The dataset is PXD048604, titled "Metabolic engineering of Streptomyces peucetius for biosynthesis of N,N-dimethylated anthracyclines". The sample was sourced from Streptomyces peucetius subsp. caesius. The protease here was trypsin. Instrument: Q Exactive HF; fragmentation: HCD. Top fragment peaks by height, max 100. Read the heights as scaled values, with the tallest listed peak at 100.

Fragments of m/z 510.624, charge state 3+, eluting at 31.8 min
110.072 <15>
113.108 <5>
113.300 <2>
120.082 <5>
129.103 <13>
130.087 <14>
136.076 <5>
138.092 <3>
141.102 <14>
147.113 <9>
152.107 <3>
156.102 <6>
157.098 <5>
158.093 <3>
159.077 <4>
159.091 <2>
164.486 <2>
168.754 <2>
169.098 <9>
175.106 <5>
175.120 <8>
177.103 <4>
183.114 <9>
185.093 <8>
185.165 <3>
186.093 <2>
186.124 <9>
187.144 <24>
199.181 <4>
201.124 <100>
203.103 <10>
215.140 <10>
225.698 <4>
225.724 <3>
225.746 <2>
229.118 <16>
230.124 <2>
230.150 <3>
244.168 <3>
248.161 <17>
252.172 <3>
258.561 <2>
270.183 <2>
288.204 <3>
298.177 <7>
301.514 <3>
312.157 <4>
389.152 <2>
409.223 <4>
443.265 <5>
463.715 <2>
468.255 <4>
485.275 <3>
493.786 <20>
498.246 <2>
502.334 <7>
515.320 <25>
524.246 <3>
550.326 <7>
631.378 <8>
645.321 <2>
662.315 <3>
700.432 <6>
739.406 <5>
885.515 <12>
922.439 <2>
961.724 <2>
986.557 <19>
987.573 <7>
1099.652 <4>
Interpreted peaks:
y1-H2O: 129.103
y1-NH3: 130.087
internal PA-CO: 141.102
y1: 147.113
internal TG: 159.077
internal PA: 169.098
internal TT-CO: 175.106
internal TT-H2O: 185.093
internal LT-CO: 187.144
a2: 201.124
internal TT: 203.103
internal LT: 215.140
b2: 229.118
b2 isotope: 230.124
y2-H2O: 230.150
y2: 248.161
b3-H2O: 312.157
y8++: 443.265
internal GQK[Carbamidomethyl]P: 468.255
y9-NH3++: 485.275
y9++: 493.786
y5: 515.320
y10++: 550.326
y6: 700.432
y8: 885.515
y9: 986.557
y10: 1099.652
Rank 1: DLTTITGQK[Carbamidomethyl]PAVTK
Estimated confidence: high
Molecular formula: C66H116N18O23 | Calculated monoisotopic mass: 1528.8461 Da | Share of listed intensity explained: 67% | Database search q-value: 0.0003 | Organism: Streptomyces peucetius | Measured neutral mass: 1528.850 Da | Order taken from the database: D1-L2, G7-Q8, P10-V12